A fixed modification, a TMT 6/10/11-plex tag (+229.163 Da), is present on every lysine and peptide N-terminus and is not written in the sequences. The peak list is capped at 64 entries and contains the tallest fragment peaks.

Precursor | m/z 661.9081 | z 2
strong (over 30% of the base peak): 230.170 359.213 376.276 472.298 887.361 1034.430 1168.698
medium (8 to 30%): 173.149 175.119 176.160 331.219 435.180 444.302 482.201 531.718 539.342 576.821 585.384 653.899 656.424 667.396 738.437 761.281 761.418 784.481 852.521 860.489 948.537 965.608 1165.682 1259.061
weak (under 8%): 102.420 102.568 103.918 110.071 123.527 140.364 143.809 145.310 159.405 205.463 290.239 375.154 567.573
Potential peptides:
1) ELLAQYK, 0.99
Modifications: only the fixed ones
Molecular formula: C56[13C]8H105N11[15N]2O16
Precursor mass error: +0.4 ppm
Share of listed intensity explained: 41%
Cleavages seen: 6 of 6
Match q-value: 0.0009
Matched peaks: 230.170 (tag ion), 331.219 (a1+), 359.213 (b1+), 376.276 (y1+), 444.302 (a2+), 472.298 (b2+), 539.342 (y2+), 585.384 (b3+), 656.424 (b4+), 667.396 (y3+), 738.437 (y4+), 784.481 (b5+)

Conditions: Sample species: Canis lupus familiaris. Experimental condition: strain: MDCK-II. The digest was prepared with trypsin. The spectra were recorded on Orbitrap Fusion Lumos.